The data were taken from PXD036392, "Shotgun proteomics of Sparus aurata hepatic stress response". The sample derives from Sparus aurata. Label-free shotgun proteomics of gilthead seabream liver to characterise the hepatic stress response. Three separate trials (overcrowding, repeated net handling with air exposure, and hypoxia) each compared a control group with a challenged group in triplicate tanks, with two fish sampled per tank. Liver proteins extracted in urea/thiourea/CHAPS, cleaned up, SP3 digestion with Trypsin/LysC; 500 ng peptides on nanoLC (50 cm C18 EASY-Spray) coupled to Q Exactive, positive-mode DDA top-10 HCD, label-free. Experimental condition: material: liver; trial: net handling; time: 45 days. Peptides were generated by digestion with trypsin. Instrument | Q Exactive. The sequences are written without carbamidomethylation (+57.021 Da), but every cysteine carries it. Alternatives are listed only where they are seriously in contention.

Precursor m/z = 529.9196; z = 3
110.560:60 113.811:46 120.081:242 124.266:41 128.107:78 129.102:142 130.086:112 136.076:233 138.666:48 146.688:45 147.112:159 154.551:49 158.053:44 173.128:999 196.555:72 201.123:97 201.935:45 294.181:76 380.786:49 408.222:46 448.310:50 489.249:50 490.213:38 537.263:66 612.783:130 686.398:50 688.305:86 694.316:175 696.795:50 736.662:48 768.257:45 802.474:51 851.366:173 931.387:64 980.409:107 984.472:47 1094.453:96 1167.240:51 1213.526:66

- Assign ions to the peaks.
  147.112 is y1 +K | 294.181 is y2 +F | 408.222 is y3 +N | 537.263 is y4 +E | 612.783 is y10++ | 694.316 is y11++ +Y | 201.123 is b2 +SI | 129.102 is y1-H2O | 130.086 is y1-NH3 | 173.128 is a2 | 120.081 is imm. F | 136.076 is imm. Y

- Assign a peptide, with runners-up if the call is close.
  SIYGDRFPDENFK (confidence 0.99)

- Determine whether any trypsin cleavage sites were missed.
  Missed cleavages: 1; C-terminal to R6.

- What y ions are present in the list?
  y1, y2, y3, y4, y10 and y11.

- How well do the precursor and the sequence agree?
  theoretical_mz=529.9195; error=+0.3 ppm.